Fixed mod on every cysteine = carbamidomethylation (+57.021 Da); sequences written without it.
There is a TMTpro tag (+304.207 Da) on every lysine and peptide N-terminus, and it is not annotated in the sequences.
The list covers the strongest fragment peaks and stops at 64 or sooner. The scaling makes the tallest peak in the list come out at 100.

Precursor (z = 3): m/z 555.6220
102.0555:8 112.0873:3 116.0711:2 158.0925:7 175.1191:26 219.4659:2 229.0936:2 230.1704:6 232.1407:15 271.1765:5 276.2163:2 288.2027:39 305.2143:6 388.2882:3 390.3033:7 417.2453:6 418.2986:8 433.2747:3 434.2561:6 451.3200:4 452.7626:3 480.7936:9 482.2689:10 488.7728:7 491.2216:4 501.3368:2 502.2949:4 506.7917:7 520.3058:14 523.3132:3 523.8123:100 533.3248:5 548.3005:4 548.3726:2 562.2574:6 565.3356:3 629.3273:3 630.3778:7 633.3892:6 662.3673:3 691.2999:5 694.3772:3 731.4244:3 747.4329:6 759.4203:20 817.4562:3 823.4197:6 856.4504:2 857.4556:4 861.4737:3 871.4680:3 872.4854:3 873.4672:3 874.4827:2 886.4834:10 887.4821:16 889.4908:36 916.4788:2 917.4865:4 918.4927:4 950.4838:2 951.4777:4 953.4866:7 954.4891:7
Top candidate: GASINNLEAGSDGR
Assignment confidence: 99%
PTMs: only the fixed ones
Chemical formula: C61[13C]7H114N20[15N]2O26
Precursor mass error: -0.5 ppm
Explained intensity: 22%
Bond coverage: 10 of 13
Fragment annotation:
102.0555  Imm-E
112.0873  Imm-R-17
158.0925  y(1)-17
175.1191  y(1)
232.1407  y(2)
305.2143  intact tag
433.2747  b(2)
491.2216  y(5)
502.2949  b(3)-18
520.3058  b(3)
562.2574  y(6)
633.3892  b(4)
691.2999  y(7)
747.4329  b(5)
861.4737  b(6)

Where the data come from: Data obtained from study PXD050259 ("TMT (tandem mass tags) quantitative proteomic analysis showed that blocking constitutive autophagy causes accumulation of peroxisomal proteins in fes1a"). Sample from Arabidopsis thaliana. Recorded for this sample: material: seedlings; medium: MS solid medium. Enzyme: trypsin. The instrument in this experiment was Q Exactive HF; ions were fragmented by HCD.